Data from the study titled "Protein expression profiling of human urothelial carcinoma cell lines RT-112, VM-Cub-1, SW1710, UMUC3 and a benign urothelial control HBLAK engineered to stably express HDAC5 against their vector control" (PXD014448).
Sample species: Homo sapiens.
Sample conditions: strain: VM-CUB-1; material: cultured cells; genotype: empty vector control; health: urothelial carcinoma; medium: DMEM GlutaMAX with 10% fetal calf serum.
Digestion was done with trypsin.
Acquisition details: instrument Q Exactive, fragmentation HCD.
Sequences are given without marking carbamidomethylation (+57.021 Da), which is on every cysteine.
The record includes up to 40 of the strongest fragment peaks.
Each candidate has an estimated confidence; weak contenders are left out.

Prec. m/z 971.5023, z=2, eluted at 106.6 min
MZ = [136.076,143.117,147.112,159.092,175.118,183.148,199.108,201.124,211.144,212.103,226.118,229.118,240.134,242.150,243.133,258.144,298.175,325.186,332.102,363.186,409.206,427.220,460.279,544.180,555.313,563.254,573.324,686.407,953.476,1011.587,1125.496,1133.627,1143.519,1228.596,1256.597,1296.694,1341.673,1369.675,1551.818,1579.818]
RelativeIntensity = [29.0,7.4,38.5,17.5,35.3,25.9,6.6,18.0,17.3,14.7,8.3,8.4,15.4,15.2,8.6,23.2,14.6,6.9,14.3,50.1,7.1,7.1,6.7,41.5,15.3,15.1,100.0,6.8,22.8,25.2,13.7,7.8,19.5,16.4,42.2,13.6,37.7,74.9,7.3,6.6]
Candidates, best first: {"KDYQPNYFLSIPITN[Deamidated]K": 0.35, "none of these": 0.65}
Matched peaks:
m/z 573.32: y(5)
m/z 1369.68: b(11)
m/z 363.19: y(3)
m/z 1256.60: b(10)
m/z 147.11: y(1)
m/z 1341.67: a(11)
m/z 136.08: Imm-Y
m/z 183.15: int(IP-CO)
m/z 201.12: int(LS)
m/z 211.14: int(IP)
m/z 1228.60: a(10)
m/z 555.31: y(5)-H2O
m/z 212.10: int(PN)
m/z 298.18: int(SIP)
m/z 226.12: b(2)-H2O
m/z 1551.82: a(13)
m/z 427.22: int(PITN[Deamidated])
m/z 686.41: y(6)
m/z 1579.82: b(13)